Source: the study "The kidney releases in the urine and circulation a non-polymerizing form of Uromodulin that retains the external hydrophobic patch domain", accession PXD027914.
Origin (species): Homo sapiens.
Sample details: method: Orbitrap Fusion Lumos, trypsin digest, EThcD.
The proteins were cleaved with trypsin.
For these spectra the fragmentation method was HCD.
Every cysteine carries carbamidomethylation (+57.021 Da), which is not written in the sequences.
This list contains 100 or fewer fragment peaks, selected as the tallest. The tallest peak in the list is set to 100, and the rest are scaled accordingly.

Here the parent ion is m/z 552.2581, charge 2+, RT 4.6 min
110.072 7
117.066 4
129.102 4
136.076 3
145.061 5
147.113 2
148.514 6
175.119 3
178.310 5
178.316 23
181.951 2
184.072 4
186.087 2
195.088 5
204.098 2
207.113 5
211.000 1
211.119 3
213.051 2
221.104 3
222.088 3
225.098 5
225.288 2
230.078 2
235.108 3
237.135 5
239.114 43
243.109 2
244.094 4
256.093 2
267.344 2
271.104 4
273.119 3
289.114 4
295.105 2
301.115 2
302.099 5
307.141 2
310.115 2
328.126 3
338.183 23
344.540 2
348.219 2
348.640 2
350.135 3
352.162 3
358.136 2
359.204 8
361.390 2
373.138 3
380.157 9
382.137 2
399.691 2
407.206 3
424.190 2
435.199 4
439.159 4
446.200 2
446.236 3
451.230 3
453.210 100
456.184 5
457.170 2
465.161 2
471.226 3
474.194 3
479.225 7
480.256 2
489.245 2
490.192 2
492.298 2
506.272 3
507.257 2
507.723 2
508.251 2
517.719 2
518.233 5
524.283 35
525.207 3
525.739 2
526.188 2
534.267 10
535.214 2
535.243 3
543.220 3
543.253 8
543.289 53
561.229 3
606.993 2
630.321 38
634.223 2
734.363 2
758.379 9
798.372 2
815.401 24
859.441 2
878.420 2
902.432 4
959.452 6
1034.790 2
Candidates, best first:
- GSGSGQSPSPSR (very strong)
Mods: none
Theoretical neutral mass: 1102.5003 Da
Error: +1.2 ppm
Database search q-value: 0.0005
From protein: Hornerin (HRNR, Q86YZ3)
Neutral mass: 1102.502 Da
Termini: one end was not made by the enzyme
Residues the ladder does not order: G1-S2, P10-S11
Annotation: 117.066 [a2], 145.061 [b2], 175.119 [y1], 184.072 [b3-18], 271.104 [b4-18], 273.119 [int SGQ], 289.114 [b4], 328.126 [b5-18], 359.204 [y3], 399.691 [y8-17^2], 446.200 [a6], 446.236 [y4], 456.184 [b6-18], 457.170 [b6-17], 471.226 [y10-18^2], 474.194 [b6], 543.220 [b7-18], 543.253 [p-18^2], 543.289 [y5], 561.229 [b7], 630.321 [y6], 758.379 [y7], 798.372 [y8-17], 815.401 [y8], 902.432 [y9], 959.452 [y10]